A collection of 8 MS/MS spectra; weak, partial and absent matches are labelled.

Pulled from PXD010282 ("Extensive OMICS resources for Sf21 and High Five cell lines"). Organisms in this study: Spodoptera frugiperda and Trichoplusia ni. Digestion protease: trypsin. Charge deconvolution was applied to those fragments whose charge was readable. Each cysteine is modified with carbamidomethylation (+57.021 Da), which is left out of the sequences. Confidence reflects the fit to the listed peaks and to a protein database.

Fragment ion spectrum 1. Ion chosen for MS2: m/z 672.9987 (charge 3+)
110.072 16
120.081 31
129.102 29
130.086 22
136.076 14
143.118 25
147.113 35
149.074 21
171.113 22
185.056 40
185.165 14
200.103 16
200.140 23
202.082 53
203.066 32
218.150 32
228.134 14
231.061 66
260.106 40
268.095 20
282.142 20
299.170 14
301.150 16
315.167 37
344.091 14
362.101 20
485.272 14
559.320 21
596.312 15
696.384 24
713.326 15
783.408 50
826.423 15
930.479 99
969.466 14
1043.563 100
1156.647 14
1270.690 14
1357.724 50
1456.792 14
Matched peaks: y1 = 147.11 | y2 = 218.15 | y5 = 559.32 | y6 = 696.38 | y7 = 783.41 | y8 = 930.48 | y9 = 1043.56 | y10 = 1156.65 | y11 = 1270.69 | y12 = 1357.72 | y13 = 1456.79 | y16(3+) = 596.31 | b2 = 231.06 | b3 = 362.10 | y1-H2O = 129.10 | y1-NH3 = 130.09 | y2-H2O = 200.14 | b3-H2O = 344.09 | a2 = 203.07 | internal-AV-CO = 143.12 | internal-AV = 171.11 | internal-QA = 200.10 | internal-SN = 202.08 | internal-NI = 228.13 | internal-MQ = 260.11 | internal-QAV = 299.17 | internal-VSN = 301.15 | internal-SNI = 315.17 | Imm-H = 110.07 | Imm-F = 120.08
Peptide call: DDMQAVSNIIFSHNQVAK
Estimated probability: 99%
Modifications: none; Explained intensity: 84%; Bonds covered: 13 of 17; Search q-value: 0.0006

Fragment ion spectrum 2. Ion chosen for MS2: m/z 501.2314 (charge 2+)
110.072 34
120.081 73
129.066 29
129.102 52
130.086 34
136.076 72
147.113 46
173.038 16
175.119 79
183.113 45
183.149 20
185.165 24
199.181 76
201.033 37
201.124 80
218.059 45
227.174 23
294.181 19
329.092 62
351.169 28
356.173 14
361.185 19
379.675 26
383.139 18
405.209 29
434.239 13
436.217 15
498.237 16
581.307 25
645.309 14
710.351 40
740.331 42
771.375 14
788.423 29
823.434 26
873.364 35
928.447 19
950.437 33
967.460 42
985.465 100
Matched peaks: no assignments
Peptide call: unknown

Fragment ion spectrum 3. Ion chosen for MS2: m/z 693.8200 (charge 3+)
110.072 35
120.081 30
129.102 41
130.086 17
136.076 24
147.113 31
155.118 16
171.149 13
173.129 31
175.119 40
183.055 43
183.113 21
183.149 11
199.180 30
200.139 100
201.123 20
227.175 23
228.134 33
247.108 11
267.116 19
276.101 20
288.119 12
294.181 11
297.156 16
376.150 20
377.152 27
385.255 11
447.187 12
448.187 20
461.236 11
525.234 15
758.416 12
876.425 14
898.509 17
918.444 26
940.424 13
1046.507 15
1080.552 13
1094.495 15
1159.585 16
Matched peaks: no assignments
Peptide call: no reliable match

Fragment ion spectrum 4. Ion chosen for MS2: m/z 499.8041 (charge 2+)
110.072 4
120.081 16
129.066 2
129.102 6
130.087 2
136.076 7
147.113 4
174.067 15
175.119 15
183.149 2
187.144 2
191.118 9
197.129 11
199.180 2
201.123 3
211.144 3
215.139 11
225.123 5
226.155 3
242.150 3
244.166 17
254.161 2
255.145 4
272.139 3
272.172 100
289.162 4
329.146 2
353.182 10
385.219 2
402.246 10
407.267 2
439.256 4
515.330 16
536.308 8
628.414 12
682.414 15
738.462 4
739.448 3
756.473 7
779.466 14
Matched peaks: y1 = 175.12 | y2 = 289.16 | y3 = 402.25 | y4 = 515.33 | y5 = 628.41 | y6 = 756.47 | y3-NH3 = 385.22 | y6-NH3 = 739.45 | b2-H2O = 225.12 | b3-H2O = 353.18 | a2 = 215.14
Peptide call: ELQIILNR
Estimated probability: 99%
Modifications: none; Explained intensity: 26%; Bonds covered: 6 of 7; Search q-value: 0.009

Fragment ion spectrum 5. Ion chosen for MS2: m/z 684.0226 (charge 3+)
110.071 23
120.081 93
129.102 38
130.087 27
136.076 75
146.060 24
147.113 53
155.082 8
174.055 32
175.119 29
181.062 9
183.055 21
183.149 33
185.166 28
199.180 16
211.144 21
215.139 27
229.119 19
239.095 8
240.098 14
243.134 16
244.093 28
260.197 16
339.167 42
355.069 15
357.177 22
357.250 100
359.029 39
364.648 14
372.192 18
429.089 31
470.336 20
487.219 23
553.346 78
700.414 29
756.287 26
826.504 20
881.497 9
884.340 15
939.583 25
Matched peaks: no assignments
Peptide call: unidentified

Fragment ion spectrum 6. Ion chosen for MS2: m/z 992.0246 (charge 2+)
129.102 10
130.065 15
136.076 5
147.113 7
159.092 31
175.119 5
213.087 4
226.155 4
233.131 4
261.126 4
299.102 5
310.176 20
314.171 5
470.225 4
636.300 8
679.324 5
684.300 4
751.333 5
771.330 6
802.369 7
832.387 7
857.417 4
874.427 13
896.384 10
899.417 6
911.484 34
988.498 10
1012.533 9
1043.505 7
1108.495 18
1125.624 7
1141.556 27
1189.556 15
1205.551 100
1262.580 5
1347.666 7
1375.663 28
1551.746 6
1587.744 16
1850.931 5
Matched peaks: no assignments
Peptide call: no confident match

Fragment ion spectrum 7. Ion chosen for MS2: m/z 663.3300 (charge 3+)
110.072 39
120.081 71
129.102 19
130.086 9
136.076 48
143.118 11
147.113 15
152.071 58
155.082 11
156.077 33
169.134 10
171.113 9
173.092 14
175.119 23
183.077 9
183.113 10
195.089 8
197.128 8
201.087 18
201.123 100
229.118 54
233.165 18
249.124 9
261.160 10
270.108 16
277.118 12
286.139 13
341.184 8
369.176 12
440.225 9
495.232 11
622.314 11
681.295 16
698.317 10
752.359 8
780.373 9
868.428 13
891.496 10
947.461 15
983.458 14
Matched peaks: no assignments
Peptide call: unassigned

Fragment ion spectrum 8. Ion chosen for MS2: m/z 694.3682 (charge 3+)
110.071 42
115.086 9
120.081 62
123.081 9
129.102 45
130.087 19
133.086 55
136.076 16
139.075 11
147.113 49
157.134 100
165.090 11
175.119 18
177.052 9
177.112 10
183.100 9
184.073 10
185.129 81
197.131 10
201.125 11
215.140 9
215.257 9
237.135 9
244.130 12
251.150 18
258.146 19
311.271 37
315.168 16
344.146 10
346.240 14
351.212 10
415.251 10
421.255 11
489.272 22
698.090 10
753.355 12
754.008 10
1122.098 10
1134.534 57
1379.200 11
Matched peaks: no assignments
Peptide call: none found